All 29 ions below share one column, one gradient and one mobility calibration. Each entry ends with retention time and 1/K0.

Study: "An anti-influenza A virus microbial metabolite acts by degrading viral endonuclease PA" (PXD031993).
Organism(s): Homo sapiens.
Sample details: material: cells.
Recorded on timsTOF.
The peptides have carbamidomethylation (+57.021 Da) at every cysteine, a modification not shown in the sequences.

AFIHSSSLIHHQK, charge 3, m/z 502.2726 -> 1/K0 0.789, RT 11.5 min
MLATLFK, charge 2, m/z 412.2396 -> 1/K0 0.760, RT 48.0 min
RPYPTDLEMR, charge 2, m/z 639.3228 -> 1/K0 0.980, RT 25.0 min
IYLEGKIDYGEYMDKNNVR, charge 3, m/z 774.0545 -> 1/K0 1.012, RT 43.9 min
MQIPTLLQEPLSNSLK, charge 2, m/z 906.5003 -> 1/K0 1.129, RT 76.7 min
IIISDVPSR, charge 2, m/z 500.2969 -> 1/K0 0.845, RT 31.5 min
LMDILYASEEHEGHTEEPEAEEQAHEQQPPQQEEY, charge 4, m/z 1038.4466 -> 1/K0 1.022, RT 46.3 min
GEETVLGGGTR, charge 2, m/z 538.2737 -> 1/K0 0.860, RT 15.6 min
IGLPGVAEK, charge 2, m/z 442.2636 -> 1/K0 0.804, RT 34.3 min
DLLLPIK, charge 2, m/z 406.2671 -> 1/K0 0.780, RT 59.8 min
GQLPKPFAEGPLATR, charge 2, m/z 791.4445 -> 1/K0 1.069, RT 43.5 min
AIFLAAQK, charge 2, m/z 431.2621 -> 1/K0 0.800, RT 31.5 min
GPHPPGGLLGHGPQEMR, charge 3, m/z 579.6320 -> 1/K0 0.905, RT 24.4 min
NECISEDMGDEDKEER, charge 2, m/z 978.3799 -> 1/K0 1.117, RT 15.1 min
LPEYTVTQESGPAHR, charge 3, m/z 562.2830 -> 1/K0 0.852, RT 23.0 min
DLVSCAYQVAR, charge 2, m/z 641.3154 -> 1/K0 0.930, RT 45.2 min
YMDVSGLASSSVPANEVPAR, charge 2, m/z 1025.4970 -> 1/K0 1.176, RT 49.8 min
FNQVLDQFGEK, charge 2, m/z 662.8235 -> 1/K0 0.971, RT 49.6 min
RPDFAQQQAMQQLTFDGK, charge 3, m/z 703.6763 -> 1/K0 0.873, RT 43.7 min
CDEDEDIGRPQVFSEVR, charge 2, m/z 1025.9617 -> 1/K0 1.189, RT 38.1 min
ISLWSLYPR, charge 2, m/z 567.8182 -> 1/K0 0.896, RT 70.9 min
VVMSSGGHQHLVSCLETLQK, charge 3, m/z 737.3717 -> 1/K0 0.980, RT 34.8 min
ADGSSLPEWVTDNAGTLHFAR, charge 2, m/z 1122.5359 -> 1/K0 1.242, RT 66.2 min
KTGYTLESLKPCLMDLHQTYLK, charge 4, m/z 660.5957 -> 1/K0 0.955, RT 55.9 min
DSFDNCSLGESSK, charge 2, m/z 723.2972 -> 1/K0 0.993, RT 20.9 min
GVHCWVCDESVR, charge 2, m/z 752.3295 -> 1/K0 1.041, RT 23.6 min
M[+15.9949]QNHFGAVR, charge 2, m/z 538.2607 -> 1/K0 0.877, RT 8.3 min
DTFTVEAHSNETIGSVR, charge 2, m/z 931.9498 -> 1/K0 1.142, RT 33.0 min
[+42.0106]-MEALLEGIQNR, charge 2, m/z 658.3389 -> 1/K0 0.986, RT 85.1 min